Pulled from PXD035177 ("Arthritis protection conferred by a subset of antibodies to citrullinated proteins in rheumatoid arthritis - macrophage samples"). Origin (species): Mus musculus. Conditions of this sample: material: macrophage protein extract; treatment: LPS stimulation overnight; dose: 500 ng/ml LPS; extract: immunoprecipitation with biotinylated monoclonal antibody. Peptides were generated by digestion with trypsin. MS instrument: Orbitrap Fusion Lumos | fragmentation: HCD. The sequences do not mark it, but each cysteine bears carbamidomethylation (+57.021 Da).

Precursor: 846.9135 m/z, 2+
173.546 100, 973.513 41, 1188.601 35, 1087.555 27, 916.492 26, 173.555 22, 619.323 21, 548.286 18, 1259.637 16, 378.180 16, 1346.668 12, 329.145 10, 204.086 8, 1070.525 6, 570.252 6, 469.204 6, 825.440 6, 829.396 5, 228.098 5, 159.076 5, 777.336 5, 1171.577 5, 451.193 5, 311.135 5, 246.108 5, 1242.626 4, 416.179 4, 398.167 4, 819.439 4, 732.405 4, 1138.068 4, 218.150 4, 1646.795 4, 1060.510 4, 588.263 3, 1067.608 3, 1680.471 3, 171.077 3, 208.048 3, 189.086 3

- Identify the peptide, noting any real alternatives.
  {"SASTSATNGPSLAGLCAK": "99%"}

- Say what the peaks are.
  159.076 is b2, 171.077 is int ST-H2O, 189.086 is int ST, 218.150 is y2, 228.098 is b3-H2O, 246.108 is b3, 329.145 is b4-H2O, 378.180 is y3, 416.179 is b5-H2O, 548.286 is y5, 588.263 is b7-H2O, 619.323 is y6, 732.405 is y7, 777.336 is b9, 819.439 is y8, 916.492 is y9, 973.513 is y10, 1070.525 is y11-NH3, 1087.555 is y11, 1171.577 is y12-NH3, 1188.601 is y12, 1259.637 is y13, 1346.668 is y14

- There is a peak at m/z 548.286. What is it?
  m/z 548.286, ion y5, the last 5 residues (GLCAK), charge 1+.

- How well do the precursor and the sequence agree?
  The mass error is -1.4 ppm, as the calculated m/z is 846.9147.

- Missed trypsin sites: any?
  No missed sites.

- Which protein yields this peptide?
  3'-5' exoribonuclease HELZ2 (Helz2, E9QAM5), residues 10 to 27.